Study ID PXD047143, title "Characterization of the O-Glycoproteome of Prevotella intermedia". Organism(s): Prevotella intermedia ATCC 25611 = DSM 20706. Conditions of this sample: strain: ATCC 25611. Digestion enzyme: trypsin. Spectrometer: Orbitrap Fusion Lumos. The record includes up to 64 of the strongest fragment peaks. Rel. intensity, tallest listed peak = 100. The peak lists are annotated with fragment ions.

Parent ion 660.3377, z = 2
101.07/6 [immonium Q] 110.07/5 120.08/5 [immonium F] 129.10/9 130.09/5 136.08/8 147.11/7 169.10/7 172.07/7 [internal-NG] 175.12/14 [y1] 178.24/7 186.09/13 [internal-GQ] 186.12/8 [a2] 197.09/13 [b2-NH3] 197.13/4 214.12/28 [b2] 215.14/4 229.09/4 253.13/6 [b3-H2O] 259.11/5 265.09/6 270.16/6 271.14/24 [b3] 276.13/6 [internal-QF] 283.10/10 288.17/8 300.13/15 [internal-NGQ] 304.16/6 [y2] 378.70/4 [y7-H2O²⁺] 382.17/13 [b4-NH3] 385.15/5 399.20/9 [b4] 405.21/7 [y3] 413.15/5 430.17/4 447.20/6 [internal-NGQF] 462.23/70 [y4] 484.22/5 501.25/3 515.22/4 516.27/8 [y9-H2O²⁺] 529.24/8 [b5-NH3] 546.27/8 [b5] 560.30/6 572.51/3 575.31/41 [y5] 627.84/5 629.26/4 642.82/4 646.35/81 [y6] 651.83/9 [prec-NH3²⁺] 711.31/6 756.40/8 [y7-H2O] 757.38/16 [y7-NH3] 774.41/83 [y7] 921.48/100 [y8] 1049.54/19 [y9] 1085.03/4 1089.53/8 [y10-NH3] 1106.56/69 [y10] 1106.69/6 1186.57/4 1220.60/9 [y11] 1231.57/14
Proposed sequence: VNGQFQAIGTER - confident, 99%
Mods: none
Calculated monoisotopic mass: 1318.6630 Da
Mass error: -1.6 ppm
Explained intensity: 80%
Backbone bonds with an ion: 11 of 11
Precursor neutral mass: 1318.661 Da
Specificity: one end was not made by the enzyme
Residues whose order the peaks leave open: none